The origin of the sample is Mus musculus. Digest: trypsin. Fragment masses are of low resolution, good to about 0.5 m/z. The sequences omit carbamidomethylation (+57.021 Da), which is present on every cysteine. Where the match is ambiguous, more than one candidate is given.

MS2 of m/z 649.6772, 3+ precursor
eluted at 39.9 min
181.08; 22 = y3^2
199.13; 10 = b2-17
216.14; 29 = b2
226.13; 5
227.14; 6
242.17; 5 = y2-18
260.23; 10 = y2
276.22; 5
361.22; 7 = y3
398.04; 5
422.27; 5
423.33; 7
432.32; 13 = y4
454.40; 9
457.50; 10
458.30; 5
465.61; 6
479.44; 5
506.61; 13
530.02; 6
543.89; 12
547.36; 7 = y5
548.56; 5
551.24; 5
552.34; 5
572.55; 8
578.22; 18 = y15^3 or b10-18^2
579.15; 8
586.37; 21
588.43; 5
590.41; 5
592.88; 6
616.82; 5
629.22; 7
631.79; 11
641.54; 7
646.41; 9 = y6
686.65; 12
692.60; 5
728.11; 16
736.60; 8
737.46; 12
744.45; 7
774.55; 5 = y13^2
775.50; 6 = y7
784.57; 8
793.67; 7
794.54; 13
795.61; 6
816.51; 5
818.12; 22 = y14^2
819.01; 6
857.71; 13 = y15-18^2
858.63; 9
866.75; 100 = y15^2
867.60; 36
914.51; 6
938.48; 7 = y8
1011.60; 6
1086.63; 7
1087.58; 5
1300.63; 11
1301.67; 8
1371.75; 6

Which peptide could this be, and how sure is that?
SQPSLRPKDYEVDATLK
How sure: near certain, 99%
Lower-ranked matches: nothing close